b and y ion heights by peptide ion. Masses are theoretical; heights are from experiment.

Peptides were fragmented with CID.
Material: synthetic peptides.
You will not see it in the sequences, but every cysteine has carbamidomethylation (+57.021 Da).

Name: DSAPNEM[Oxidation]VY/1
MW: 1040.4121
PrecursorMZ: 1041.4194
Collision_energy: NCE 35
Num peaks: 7
428.185 1 y3
557.228 1 y4
614.242 3 b6
761.277 10 b7
768.323 100 y6
839.360 20 y7
860.345 38 b8

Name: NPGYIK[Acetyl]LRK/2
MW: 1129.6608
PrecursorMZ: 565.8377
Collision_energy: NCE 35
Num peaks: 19
212.103 5 b2
269.124 5 b3
303.214 4 y2
350.247 2 y5++
414.734 6 b7++
416.298 6 y3
432.188 9 b4
460.290 42 y7++
492.785 19 b8++
508.816 100 y8++
545.272 5 b5
586.404 15 y4
699.488 28 y5
715.377 3 b6
828.461 2 b7
862.551 14 y6
919.572 12 y7
984.562 7 b8
1016.625 1 y8

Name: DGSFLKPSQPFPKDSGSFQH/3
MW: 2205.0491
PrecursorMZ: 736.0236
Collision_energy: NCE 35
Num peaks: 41
260.088 3 b3
284.135 3 y2
373.198 2 b7++
389.162 13 y7++
407.156 8 b4
416.714 2 b8++
431.204 3 y3
453.209 3 y8++
480.743 3 b9++
501.736 44 y9++
518.236 2 y4
520.240 25 b5
529.269 6 b10++
575.257 5 y5
623.796 68 y11++
648.335 9 b6
651.330 8 b12++
662.289 23 y6
687.826 7 y12++
715.377 29 b13++
745.388 3 b7
772.891 19 b14++
777.316 16 y7
779.868 100 y14++
816.407 7 b15++
832.420 5 b8
843.915 56 y15++
844.918 15 b16++
888.434 4 b17++
900.457 24 y16++
905.411 8 y8
960.479 48 b9
961.968 31 b18++
973.992 4 y17++
1002.464 62 y9
1017.508 15 y18++
1025.997 64 b19++
1057.531 2 b10
1149.532 3 y10
1204.600 28 b11
1246.585 10 y11

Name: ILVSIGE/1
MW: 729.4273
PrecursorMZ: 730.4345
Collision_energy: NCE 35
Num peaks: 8
227.175 8 b2
318.166 10 y3
326.244 7 b3
405.198 28 y4
413.276 34 b4
504.266 38 y5
526.360 100 b5
583.381 38 b6